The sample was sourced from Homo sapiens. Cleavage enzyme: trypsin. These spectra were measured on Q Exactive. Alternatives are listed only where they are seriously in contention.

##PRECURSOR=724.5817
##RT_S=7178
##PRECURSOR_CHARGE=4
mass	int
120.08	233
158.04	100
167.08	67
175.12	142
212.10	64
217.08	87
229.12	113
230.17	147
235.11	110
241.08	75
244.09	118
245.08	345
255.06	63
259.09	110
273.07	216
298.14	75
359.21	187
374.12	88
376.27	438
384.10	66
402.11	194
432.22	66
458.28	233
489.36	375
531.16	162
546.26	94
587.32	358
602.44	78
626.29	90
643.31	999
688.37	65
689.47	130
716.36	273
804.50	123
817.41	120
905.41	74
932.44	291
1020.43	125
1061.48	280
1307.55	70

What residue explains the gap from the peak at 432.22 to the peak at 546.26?
The difference is 114.04, which corresponds to asparagine (N), residue mass 114.04.

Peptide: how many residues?
It has 22 residues.

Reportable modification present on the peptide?
Yes, report a TMT 6/10/11-plex tag on the N-terminus.

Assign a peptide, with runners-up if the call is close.
[TMT6plex]-EVEETDEMDQVELVDFDPNQER
ID confidence: confident

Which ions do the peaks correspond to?
643.31: y5; 587.32: b3; 245.08: internal-DE; 932.44: b6; 1061.48: b7; 716.36: b4; 458.28: b2; 120.08: imm F; 359.21: b1; 230.17: whole tag; 175.12: y1; 1020.43: y8; 817.41: b5; 244.09: internal-DQ; 229.12: internal-VE; 259.09: internal-EE; 546.26: y4; 626.29: y5-17; 217.08: internal-TD; 241.08: internal-EE-18; 905.41: y7; 1307.55: b9; 432.22: y3; 688.37: a4; 212.10: internal-PN

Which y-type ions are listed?
y1, y3, y4, y5, y7 and y8.

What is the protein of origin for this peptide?
DnaJ homolog subfamily A member 1 (DNAJA1, P31689), residues 351 to 372.